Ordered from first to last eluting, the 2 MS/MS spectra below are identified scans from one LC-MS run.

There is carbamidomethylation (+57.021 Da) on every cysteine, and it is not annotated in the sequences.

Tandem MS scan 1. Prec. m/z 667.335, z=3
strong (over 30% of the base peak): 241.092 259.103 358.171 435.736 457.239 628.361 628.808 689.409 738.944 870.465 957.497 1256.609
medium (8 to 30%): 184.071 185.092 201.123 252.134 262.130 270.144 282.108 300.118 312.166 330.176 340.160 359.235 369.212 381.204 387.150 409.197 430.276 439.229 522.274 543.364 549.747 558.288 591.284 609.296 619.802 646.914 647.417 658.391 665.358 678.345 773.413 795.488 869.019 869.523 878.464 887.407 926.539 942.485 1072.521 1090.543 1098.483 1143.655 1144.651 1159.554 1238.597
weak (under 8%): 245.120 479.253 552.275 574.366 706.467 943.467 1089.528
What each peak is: 359.235 (y3 +ALR); 430.276 (y4 +A); 543.364 (y5 +I); 658.391 (y6 +D); 773.413 (y7 +D); 870.465 (y8 +P); 435.736 (y8^2+); 957.497 (y9 +S); 479.253 (y9^2+); 1072.521 (y10 +D); 1159.554 (y11 +S); 1256.609 (y12 +P); 628.808 (y12^2+); 678.345 (y13^2+ +V); 259.103 (b3 +[Carbamyl]-GTG); 358.171 (b4 +V); 457.239 (b5 +V); 558.288 (b6 +T); 1238.597 (y12-H2O); 619.802 (y12-H2O^2+); 184.071 (b2-H2O); 241.092 (b3-H2O); 340.160 (b4-H2O); 439.229 (b5-H2O); 330.176 (a4); 185.092 (int PS); 201.123 (int VT); 282.108 (int PSD-H2O); 300.118 (int PSD); 387.150 (int PSDS)
Proposed peptides:
1. [Carbamyl]-GTGVVTSVPSDSPDDIAALR (confidence 0.99)

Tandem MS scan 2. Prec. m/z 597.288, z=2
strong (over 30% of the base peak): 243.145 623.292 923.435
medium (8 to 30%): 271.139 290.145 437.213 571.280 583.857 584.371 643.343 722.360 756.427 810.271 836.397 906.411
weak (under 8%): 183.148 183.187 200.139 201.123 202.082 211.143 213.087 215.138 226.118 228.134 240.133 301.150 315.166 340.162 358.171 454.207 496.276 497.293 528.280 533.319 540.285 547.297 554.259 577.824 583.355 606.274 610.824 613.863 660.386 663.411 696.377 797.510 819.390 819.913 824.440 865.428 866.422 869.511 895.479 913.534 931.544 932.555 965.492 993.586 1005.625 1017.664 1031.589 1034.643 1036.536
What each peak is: 290.145 (y2 +DR); 437.213 (y3 +F); 623.292 (y4 +W); 722.360 (y5 +V); 836.397 (y6 +N); 923.435 (y7 +S); 271.139 (b3 +[Carbamyl]-GGI); 358.171 (b4 +S); 571.280 (b6 +NV); 906.411 (y7-NH3); 340.162 (b4-H2O); 454.207 (b5-H2O); 554.259 (b6-NH3); 243.145 (a3); 201.123 (int IS); 202.082 (int SN); 301.150 (int SNV); 315.166 (int ISN)
Proposed peptides:
1. [Carbamyl]-GGISNVWFDR (confidence 0.99)

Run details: Sample: Homo sapiens. Sample details: strain: BT-474; material: cultured breast cancer cells; extract: full proteome, hydrophilic strong anion exchange fractionation; fraction: 10. Peptides were produced with trypsin as the protease. Fragmentation = HCD.